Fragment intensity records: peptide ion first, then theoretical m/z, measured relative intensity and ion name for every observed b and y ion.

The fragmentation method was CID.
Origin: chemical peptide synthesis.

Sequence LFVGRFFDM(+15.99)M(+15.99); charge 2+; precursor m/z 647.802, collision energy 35
<peaks>
261.16 | 31 b2
313.09 | 21 y2
360.23 | 8 b3
417.25 | 1 b4
428.12 | 36 y3
491.76 | 1 b8²⁺
517.73 | 100 y8²⁺
565.28 | 13 b9²⁺
573.35 | 25 b5
575.18 | 19 y4
591.26 | 17 y9²⁺
720.42 | 23 b6
722.25 | 25 y5
867.49 | 66 b7
878.35 | 9 y6
935.38 | 74 y7
982.51 | 39 b8
1034.44 | 91 y8
1129.55 | 27 b9
1181.51 | 2 y9
</peaks>

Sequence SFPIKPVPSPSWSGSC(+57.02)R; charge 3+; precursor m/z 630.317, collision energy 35
<peaks>
235.11 | 7 b2
468.70 | 24 y8²⁺
479.20 | 13 y4
560.75 | 9 y10²⁺
566.24 | 11 y5
569.32 | 2 b11²⁺
573.34 | 2 b5
662.36 | 6 b12²⁺
705.87 | 11 b13²⁺
752.31 | 6 y6
769.46 | 9 b7
779.40 | 2 y14²⁺
827.92 | 100 y15²⁺
839.35 | 4 y7
936.40 | 4 y8
953.55 | 9 b9
</peaks>

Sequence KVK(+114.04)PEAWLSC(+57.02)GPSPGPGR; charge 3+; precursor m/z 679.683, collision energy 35
<peaks>
228.17 | 2 b2
242.14 | 4 y5²⁺
329.19 | 7 y3
334.18 | 10 y7²⁺
362.69 | 6 y8²⁺
384.22 | 1 b6²⁺
386.21 | 6 y4
442.71 | 15 y9²⁺
470.31 | 17 b3
477.26 | 9 b7²⁺
483.27 | 100 y5
486.22 | 28 y10²⁺
533.81 | 61 b8²⁺
542.76 | 17 y11²⁺
567.36 | 2 b4
570.30 | 6 y6
577.32 | 37 b9²⁺
635.80 | 22 y12²⁺
657.34 | 44 b10²⁺
667.35 | 61 y7
671.32 | 6 y13²⁺
685.85 | 3 b11²⁺
696.40 | 3 b5
724.37 | 56 y8
734.37 | 5 b12²⁺
735.84 | 2 y14²⁺
767.44 | 10 b6
777.89 | 78 b13²⁺
784.37 | 24 y15²⁺
826.42 | 5 b14²⁺
854.93 | 11 b15²⁺
884.40 | 26 y9
903.45 | 5 b16²⁺
905.44 | 5 y16²⁺
931.96 | 6 b17²⁺
953.52 | 16 b7
954.97 | 9 y17²⁺
971.44 | 35 y10
1066.60 | 14 b8
1084.52 | 3 y11
1153.64 | 6 b9
1313.67 | 3 b10
1370.69 | 5 b11
</peaks>

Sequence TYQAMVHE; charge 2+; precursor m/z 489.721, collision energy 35
<peaks>
148.06 | 1 y1
265.12 | 37 b2
285.12 | 16 y2
357.67 | 14 y6²⁺
384.19 | 11 y3
393.18 | 12 b3
416.19 | 5 b7²⁺
439.20 | 7 y7²⁺
464.21 | 11 b4
515.23 | 17 y4
586.27 | 45 y5
595.25 | 5 b5
694.32 | 10 b6
714.32 | 100 y6
831.38 | 4 b7
</peaks>

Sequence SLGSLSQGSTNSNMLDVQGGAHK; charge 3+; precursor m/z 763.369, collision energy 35
<peaks>
258.14 | 2 b3
345.18 | 3 b4
406.21 | 1 y8²⁺
412.23 | 3 y4
458.26 | 5 b5
462.75 | 1 y9²⁺
469.25 | 4 y5
528.27 | 2 y10²⁺
545.29 | 2 b6
585.29 | 1 y11²⁺
597.31 | 4 y6
628.81 | 2 y12²⁺
673.35 | 8 b7
685.83 | 4 y13²⁺
696.38 | 31 y7
730.37 | 5 b8
736.35 | 11 y14²⁺
779.87 | 14 y15²⁺
808.38 | 61 y16²⁺
811.41 | 6 y8
817.41 | 2 b9
872.41 | 22 y17²⁺
915.92 | 100 y18²⁺
918.45 | 2 b10
924.49 | 3 y9
972.47 | 26 y19²⁺
1015.98 | 10 y20²⁺
1044.49 | 62 y21²⁺
1071.50 | 2 b22²⁺
1233.57 | 1 b13
</peaks>

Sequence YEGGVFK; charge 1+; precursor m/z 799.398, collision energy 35
<peaks>
293.11 | 8 b2
294.18 | 31 y2
350.13 | 5 b3
393.25 | 6 y3
407.16 | 7 b4
450.27 | 7 y4
506.22 | 15 b5
507.29 | 100 y5
636.34 | 8 y6
653.29 | 14 b6
</peaks>

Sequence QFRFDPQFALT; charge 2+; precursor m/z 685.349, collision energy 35
<peaks>
233.15 | 2 y2
451.26 | 1 y4
533.76 | 7 b8²⁺
569.28 | 61 b9²⁺
625.82 | 100 b10²⁺
676.37 | 47 y6
694.33 | 6 b5
919.44 | 3 b7
1066.51 | 4 b8
1137.55 | 6 b9
</peaks>

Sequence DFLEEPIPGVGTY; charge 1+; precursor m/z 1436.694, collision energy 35
<peaks>
593.29 | 97 y6
634.27 | 3 b5
731.32 | 1 b6
803.43 | 27 y8
844.41 | 12 b7
932.47 | 9 y9
941.46 | 2 b8
998.48 | 3 b9
1061.52 | 3 y10
1097.55 | 100 b10
1154.57 | 9 b11
1174.60 | 4 y11
1255.62 | 19 b12
1321.67 | 2 y12
</peaks>

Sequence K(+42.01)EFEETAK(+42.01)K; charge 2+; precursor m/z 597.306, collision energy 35
<peaks>
300.16 | 25 b2
317.22 | 8 y2
388.26 | 8 y3
447.22 | 18 b3
447.73 | 2 y7²⁺
489.30 | 19 y4
576.27 | 9 b4
618.35 | 18 y5
705.31 | 6 b5
747.39 | 27 y6
806.36 | 3 b6
877.39 | 4 b7
894.46 | 100 y7
1023.50 | 7 y8
1047.50 | 13 b8
</peaks>